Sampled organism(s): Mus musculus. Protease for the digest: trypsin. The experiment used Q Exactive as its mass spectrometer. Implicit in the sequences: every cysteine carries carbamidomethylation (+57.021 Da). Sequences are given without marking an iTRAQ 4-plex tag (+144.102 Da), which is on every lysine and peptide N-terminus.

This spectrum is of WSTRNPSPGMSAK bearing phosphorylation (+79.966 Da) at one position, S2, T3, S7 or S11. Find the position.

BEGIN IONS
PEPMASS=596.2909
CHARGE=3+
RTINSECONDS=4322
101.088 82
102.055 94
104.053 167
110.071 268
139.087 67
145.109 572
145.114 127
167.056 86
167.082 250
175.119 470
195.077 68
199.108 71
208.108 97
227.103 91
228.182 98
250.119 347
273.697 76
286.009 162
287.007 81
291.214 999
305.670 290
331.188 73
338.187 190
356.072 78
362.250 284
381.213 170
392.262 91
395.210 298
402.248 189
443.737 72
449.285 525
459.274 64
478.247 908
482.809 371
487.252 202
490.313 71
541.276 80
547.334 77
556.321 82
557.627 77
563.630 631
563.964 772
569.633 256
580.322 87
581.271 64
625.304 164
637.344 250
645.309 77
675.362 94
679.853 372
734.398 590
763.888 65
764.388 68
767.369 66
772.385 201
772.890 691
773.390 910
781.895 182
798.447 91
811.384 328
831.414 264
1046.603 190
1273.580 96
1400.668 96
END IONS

S7 accounts for b4++ at 338.187, b5++ at 395.210 and b4 at 675.362, which T3 cannot do. Fits S7, not S11: y3 at 449.285, y5 at 637.344 and y6 at 734.398. Ion evidence (b4++ at 338.187, b5++ at 395.210 and b4 at 675.362) fits S7, not S2. The site of modification is S7; the peptide is WSTRNPS(+79.97)PGMSAK.

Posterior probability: 99%
Interpreted peaks:
m/z 104.053: immonium M
m/z 145.109: cleaved tag
m/z 291.214: y1
m/z 331.188: b1
m/z 338.187: b4++
m/z 362.250: y2
m/z 395.210: b5++
m/z 443.737: b6++
m/z 449.285: y3
m/z 478.247: b7-H3PO4++
m/z 563.630: prec-H3PO4+++
m/z 563.964: prec-H3PO4+++ M+1
m/z 580.322: y4
m/z 637.344: y5
m/z 675.362: b4
m/z 679.853: y12-H3PO4++
m/z 734.398: y6
m/z 772.385: b5-NH3